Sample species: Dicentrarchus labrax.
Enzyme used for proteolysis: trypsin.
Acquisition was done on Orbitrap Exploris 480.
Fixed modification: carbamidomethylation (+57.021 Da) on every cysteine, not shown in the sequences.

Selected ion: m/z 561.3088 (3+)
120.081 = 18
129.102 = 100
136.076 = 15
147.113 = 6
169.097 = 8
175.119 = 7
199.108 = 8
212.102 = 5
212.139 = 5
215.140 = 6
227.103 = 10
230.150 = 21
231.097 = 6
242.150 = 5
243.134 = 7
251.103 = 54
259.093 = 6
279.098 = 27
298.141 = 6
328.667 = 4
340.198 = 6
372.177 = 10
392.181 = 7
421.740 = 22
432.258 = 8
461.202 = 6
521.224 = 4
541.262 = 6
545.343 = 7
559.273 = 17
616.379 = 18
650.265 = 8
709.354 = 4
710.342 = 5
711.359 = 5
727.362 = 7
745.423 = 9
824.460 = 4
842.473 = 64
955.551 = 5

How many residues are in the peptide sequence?
Peptide length = 16 residues.

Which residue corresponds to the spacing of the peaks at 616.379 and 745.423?
Observed 129.044, residue mass 129.043, matched to glutamate (E).

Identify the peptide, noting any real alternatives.
TETLNPAIPEALAVSR, probability 99%

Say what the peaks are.
175.12  y1
231.10  b2
298.14  PEA internal
421.74  y8(2+)
432.26  y4
541.26  b5-18
545.34  y5
559.27  b5
616.38  y6
709.35  b7-18
710.34  b7-17
727.36  b7
745.42  y7
824.46  y8-18
842.47  y8
955.55  y9

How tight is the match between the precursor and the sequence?
The calculated value is m/z 561.3088, and the resulting error is 0.0 ppm.

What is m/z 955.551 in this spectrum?
Peak m/z 955.551 -> y9: the last 9 residues (IPEALAVSR), charge 1+.

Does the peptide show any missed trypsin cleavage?
No.